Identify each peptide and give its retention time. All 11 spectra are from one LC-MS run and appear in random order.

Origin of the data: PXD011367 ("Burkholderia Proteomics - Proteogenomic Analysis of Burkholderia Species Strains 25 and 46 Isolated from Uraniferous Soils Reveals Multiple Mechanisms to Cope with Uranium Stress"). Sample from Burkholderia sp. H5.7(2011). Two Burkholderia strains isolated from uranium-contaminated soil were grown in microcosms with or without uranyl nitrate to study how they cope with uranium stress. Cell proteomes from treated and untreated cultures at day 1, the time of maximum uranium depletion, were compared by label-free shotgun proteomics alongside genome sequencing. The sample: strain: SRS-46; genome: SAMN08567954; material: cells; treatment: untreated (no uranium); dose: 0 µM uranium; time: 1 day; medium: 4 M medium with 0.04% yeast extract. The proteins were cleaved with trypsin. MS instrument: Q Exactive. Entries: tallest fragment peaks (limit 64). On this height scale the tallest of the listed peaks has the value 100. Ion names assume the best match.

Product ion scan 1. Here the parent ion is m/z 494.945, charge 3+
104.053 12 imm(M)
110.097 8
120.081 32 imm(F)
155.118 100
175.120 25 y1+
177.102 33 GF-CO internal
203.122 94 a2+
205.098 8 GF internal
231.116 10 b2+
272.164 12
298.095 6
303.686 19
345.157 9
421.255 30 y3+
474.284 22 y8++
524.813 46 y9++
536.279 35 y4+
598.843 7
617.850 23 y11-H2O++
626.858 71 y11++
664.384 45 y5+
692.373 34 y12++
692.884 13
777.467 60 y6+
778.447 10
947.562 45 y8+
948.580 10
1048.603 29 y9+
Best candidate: VMGFTGLLKDFVR (high)
RT (min): 53.4

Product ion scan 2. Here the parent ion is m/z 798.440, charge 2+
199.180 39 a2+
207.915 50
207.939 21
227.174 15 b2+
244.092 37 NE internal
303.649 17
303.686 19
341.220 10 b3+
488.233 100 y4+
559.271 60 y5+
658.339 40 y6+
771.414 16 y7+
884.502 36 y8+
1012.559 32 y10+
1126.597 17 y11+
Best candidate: LLNENGALIVAPEDK (high)
RT (min): 39.3

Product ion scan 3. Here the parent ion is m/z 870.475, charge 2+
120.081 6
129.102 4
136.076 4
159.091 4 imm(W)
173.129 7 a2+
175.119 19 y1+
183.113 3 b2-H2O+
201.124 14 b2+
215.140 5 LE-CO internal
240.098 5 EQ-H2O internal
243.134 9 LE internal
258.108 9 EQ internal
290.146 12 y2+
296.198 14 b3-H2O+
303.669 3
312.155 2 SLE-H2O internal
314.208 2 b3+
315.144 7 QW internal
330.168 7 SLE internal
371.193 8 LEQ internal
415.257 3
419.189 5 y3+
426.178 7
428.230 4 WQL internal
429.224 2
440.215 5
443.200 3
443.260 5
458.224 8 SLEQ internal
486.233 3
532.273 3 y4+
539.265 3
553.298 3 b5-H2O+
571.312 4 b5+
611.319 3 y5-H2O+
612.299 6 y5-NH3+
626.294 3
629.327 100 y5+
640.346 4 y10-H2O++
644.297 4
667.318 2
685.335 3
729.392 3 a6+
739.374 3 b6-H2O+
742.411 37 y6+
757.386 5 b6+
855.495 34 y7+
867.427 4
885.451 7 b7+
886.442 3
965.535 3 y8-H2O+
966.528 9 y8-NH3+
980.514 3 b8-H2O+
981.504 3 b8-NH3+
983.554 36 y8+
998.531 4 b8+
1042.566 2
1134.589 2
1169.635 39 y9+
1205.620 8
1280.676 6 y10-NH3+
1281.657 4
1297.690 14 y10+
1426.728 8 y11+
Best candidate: ISLEQWQLLPLEDR (high)
RT (min): 52.0

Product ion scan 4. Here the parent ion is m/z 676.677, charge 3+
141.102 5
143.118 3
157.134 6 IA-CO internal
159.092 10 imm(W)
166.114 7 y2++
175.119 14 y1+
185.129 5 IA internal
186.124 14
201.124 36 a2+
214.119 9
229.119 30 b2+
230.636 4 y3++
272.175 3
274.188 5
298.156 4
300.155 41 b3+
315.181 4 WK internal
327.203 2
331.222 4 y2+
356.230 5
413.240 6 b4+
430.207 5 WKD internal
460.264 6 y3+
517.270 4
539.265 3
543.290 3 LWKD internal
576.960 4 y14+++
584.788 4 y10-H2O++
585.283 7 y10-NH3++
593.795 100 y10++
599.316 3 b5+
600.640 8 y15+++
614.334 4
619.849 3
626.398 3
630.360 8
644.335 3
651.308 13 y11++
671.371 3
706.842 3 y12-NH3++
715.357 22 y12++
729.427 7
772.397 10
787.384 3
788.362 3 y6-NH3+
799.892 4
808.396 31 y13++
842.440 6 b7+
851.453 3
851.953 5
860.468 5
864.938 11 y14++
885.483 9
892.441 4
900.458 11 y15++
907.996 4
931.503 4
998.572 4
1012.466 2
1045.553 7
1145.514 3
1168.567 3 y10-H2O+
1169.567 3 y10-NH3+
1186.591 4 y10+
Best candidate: DIALWKDPNGLTEDERR (high)
Probable second peptide in the scan: NVLKEGDKVNAMVINIDR, charge 3, m/z 676.70; its peaks: b2+ 214.12, b3+ 327.20, y4+ 517.27, y5+ 630.36, y6+ 729.43, y7+ 860.47, y8+ 931.50, y9+ 1045.55
RT (min): 37.3

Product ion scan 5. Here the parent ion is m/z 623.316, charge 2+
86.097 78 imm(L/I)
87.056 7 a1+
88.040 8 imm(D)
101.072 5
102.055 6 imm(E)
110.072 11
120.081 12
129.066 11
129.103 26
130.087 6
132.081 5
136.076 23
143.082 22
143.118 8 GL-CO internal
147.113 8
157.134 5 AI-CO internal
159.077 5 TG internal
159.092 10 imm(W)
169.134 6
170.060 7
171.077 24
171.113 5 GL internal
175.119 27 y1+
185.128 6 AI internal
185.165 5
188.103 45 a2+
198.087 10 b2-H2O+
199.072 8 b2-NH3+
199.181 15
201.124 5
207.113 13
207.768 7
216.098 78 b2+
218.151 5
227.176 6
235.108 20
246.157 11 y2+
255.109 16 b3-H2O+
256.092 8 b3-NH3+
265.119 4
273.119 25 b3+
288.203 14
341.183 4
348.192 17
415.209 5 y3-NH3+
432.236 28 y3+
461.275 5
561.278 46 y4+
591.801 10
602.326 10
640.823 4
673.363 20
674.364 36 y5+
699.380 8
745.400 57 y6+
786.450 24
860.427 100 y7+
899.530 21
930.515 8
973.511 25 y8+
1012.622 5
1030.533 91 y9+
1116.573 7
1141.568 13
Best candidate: NTGLDAIEWAR (high)
RT (min): 40.9

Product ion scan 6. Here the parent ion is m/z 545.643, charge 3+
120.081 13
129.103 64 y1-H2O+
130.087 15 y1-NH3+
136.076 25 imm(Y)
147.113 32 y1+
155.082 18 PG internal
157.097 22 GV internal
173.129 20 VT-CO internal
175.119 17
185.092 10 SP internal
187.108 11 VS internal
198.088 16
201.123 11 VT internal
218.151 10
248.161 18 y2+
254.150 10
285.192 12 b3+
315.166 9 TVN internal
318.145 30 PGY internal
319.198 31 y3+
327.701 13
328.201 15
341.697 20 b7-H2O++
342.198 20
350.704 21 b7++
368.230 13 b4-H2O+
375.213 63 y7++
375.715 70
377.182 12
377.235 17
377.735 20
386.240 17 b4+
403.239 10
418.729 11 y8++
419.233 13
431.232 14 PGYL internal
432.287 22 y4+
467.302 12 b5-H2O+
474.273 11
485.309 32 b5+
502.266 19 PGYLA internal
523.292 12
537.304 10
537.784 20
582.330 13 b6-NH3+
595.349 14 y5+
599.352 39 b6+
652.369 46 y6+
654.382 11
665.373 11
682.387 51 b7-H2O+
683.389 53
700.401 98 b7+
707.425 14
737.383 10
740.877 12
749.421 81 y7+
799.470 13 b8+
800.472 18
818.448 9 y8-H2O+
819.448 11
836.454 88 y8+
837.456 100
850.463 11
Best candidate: KGVTVNTVSPGYLATK (high)
RT (min): 31.2

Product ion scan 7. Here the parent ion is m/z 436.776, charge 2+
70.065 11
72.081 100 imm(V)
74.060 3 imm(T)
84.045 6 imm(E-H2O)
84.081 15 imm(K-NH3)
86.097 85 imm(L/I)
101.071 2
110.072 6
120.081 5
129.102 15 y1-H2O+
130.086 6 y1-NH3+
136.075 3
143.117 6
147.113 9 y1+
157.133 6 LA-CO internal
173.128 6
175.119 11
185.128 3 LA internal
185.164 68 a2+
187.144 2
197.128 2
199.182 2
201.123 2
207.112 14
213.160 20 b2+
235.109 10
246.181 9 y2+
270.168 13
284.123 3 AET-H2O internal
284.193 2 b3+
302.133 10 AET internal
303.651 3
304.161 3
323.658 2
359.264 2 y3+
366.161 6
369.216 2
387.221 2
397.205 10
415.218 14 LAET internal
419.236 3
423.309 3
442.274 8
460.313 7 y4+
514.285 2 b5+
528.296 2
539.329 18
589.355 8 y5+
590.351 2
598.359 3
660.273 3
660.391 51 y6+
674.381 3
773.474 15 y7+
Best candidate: VLAETLVK (high)
RT (min): 31.3

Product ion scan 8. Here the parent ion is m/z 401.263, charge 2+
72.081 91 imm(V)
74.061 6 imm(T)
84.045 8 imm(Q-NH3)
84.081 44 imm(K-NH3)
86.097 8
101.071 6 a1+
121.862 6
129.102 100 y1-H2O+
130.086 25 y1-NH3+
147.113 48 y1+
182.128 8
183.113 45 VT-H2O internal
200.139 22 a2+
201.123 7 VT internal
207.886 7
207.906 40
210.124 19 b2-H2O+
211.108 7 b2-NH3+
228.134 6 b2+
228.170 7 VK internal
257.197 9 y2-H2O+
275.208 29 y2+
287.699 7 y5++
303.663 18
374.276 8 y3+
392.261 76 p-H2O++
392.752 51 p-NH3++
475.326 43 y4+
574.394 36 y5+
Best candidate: QVVTVKK (high)
RT (min): 17.9

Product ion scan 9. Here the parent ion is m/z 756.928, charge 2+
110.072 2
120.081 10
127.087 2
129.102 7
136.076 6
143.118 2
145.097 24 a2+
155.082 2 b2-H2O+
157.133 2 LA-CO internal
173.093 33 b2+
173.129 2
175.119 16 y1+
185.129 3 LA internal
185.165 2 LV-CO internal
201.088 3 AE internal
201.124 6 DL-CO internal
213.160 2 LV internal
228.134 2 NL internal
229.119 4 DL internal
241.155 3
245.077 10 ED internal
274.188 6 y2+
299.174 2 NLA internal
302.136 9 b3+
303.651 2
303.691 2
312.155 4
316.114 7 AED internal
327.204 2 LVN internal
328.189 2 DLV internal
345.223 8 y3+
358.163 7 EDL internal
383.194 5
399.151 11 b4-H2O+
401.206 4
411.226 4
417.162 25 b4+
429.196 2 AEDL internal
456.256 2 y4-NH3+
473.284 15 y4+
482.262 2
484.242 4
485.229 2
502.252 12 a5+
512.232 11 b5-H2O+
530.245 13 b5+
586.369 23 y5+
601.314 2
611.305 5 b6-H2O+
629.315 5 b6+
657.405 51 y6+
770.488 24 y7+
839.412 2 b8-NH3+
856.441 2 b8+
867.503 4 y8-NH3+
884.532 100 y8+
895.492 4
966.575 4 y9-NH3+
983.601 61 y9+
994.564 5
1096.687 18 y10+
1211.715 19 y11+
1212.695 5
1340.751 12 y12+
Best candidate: TAEDLVNLAIQAVR (high)
RT (min): 53.2

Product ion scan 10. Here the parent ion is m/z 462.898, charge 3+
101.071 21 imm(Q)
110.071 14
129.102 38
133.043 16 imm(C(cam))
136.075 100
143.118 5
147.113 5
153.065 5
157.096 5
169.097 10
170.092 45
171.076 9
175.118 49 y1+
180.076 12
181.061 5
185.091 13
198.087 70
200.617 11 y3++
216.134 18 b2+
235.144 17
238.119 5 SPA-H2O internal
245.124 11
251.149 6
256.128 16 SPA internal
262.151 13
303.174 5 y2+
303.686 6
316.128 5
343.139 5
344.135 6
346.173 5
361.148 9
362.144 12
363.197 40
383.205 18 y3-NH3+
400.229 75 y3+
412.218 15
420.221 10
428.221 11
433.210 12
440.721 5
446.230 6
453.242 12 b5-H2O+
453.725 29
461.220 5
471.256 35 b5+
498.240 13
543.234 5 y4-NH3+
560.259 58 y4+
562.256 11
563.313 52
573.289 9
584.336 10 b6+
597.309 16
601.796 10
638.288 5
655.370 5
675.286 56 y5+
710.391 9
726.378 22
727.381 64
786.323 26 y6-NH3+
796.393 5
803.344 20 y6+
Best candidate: SKSPALQDC[Carbamidomethyl]PQR (high)
RT (min): 21.2

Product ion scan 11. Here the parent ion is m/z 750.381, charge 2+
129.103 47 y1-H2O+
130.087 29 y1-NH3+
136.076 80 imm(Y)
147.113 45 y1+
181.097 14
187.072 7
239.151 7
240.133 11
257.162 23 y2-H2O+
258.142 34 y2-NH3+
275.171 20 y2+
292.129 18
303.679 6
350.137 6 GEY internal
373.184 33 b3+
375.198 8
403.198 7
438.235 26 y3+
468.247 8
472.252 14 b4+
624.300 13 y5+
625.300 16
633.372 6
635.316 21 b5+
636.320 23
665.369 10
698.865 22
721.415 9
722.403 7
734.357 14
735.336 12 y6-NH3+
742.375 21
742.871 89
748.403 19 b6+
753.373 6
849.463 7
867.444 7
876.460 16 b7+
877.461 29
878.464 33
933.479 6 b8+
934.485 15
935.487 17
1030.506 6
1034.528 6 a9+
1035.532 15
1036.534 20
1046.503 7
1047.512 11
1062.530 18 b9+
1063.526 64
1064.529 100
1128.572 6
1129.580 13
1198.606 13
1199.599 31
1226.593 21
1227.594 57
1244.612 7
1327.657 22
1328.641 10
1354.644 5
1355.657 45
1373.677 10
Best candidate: RTDVYLQGEYQK (high)
RT (min): 26.7